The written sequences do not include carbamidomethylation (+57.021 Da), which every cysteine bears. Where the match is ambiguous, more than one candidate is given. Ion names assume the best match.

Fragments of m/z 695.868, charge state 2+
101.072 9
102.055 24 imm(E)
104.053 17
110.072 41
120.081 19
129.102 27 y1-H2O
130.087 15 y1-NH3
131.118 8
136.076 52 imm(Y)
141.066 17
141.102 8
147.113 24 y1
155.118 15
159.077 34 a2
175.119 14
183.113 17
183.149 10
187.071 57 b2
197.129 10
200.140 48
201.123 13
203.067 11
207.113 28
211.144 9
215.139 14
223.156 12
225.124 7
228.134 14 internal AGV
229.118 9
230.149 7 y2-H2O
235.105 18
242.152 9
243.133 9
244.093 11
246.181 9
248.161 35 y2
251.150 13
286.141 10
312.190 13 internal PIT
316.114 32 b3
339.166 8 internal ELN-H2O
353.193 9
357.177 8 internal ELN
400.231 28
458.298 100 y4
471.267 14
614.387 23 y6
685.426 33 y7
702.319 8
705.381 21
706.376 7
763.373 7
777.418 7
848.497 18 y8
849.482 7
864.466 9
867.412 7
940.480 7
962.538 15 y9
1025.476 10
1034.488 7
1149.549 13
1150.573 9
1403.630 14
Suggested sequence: GEELNYAGVPITK
P(correct): 0.99
Molecular formula: C62H99N15O21
Theoretical neutral mass: 1389.7140 Da
Share of listed intensity explained: 47%
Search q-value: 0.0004
Measured neutral mass: 1389.721 Da

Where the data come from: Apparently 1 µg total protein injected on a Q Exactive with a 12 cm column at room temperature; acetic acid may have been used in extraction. Protease used: trypsin. Fragmentation | HCD.